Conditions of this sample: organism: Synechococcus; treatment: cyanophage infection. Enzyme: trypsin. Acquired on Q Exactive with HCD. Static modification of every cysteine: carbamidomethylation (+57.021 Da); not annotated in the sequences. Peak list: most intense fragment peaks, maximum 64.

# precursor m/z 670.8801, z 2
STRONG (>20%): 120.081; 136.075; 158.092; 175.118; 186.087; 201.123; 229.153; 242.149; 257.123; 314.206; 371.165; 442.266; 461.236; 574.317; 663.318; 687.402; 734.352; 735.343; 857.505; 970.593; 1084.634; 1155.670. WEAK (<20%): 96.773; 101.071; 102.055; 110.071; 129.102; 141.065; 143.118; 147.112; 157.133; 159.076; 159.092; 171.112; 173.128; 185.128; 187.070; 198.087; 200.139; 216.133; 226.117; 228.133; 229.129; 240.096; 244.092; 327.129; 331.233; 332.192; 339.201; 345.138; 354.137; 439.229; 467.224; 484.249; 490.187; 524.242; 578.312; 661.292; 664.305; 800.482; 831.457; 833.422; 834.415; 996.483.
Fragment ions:
102.055 → immonium E
129.102 → y1-18
143.118 → IG-28 internal
147.112 → y1
158.092 → a2
171.112 → IG internal
186.087 → b2
200.139 → y2-18
201.123 → y2-17
228.133 → NI internal
229.129 → a3
240.096 → b3-17
244.092 → EN internal
257.123 → b3
332.192 → y3
354.137 → b4-17
371.165 → b4
461.236 → y4
467.224 → b5-17
484.249 → b5
524.242 → b6-17
574.317 → y5
687.402 → y6
800.482 → y7
857.505 → y8
970.593 → y9
1084.634 → y10
1155.670 → y11
Assignment: NAANIGIIIENAK
P(correct): 99%
Other candidates: -
Modified residues: none
Elemental formula: C58H101N17O19
Theoretical neutral mass: 1339.7460 Da
Precursor error: -0.2 ppm
Intensity explained: 54%
Bonds covered: 10 of 12
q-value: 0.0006